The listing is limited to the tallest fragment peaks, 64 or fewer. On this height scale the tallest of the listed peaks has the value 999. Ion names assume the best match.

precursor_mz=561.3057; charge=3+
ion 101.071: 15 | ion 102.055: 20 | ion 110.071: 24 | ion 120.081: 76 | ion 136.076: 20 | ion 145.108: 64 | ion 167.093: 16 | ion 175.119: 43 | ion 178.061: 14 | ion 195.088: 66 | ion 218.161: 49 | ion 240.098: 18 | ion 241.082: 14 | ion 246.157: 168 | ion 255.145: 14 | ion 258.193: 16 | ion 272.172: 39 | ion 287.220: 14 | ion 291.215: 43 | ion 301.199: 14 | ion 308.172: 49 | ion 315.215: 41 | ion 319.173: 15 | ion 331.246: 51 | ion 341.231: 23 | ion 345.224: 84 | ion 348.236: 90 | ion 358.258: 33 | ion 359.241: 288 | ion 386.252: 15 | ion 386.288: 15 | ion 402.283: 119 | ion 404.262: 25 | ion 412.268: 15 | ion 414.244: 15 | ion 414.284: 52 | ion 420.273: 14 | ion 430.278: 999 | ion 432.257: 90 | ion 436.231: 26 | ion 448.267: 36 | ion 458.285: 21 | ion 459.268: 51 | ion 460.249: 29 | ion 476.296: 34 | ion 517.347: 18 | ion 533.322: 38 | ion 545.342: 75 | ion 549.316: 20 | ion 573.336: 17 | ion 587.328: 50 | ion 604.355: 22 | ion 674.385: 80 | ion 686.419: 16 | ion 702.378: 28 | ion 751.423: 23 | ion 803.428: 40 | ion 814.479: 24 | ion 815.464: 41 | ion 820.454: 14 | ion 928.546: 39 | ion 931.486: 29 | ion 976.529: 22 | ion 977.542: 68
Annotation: 291.22 = y1+, 348.24 = y2+, 476.30 = y3+, 604.36 = y4+, 751.42 = y5+, 319.17 = b2+, 432.26 = b3+, 545.34 = b4+, 674.39 = b5+, 803.43 = b6+, 931.49 = b7+, 458.29 = y3-H2O+, 459.27 = y3-NH3+, 587.33 = y4-NH3+, 414.24 = b3-H2O+, 404.26 = a3+, 517.35 = a4+, 101.07 = immonium Q, 102.06 = immonium E, 120.08 = immonium F, 145.11 = intact tag
Candidates, best first:
- [iTRAQ4plex]-SSLLEEQFQQGK[iTRAQ4plex]	very high
Precursor mass error: +1.6 ppm; Matched intensity: 25%; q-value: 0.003; Taxon: Mus musculus; Precursor neutral mass: 1680.895 Da; Peptide ends: one end was not made by the enzyme

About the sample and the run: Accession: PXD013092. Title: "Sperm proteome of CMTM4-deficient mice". Sample source (organism): Mus musculus. The sample: material: sperm; itraq mix: Cmtm4 knockout and wild type. The sample was digested using trypsin. Spectra from Q Exactive.